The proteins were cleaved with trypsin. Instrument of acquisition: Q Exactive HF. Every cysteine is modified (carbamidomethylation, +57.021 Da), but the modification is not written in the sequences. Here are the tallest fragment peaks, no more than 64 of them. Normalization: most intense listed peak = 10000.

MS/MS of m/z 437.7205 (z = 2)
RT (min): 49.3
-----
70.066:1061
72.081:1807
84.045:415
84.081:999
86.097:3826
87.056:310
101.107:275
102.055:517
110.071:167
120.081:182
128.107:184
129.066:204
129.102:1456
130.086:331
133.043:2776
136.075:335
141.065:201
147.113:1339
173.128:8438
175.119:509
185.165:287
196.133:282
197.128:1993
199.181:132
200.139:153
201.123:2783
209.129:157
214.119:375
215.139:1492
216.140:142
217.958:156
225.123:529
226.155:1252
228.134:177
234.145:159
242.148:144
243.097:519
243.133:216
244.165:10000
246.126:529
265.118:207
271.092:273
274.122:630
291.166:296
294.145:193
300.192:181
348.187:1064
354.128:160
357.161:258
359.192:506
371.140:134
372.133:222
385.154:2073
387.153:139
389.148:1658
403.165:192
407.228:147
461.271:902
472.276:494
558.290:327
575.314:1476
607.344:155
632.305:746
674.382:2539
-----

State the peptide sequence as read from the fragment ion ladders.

The neutral mass is 873.426 Da for the 2+ precursor at m/z 437.7205.

y series, read from the C-terminus, starting from water plus a proton (19.018):
y1 147.113: +128.095 = K
y2 244.165: +97.052 = P
y3 359.192: +115.027 = D
y4 472.276: +113.084 = L/I
y5 632.305: +160.029 = C(+57.02)
Intact peptide (MH+) less the final y ion: 242.13 = a gap consistent with E + L/I, or K + N

b ladder, read from the N-terminal end, beginning with a proton (1.007):
b2 243.133: +242.126 = a gap consistent with E + L/I, or K + N
b3 403.165: +160.032 = C(+57.02)

Together the steps give [242.126]CLDPK, with each open stretch written as its mass. Mass does not tell L from I, so L stands for either.

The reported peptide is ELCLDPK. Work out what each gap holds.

242.126 = EL (calculated 242.127)
The peptide's calculated mass is 873.427 Da.

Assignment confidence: very strong, 99%
Peak assignments:
* 147.113 = y1
* 244.165 = y2
* 359.192 = y3
* 472.276 = y4
* 632.305 = y5
* 243.133 = b2
* 403.165 = b3
* 129.102 = y1-H2O
* 130.086 = y1-NH3
* 226.155 = y2-H2O
* 225.123 = b2-H2O
* 385.154 = b3-H2O
* 102.055 = a1
* 215.139 = a2
* 389.148 = internal CLD
* 70.066 = imm. P
* 84.045 = imm. E-H2O
* 84.081 = imm. K-NH3
* 86.097 = imm. L/I
* 101.107 = imm. K
* 133.043 = imm. C(cam)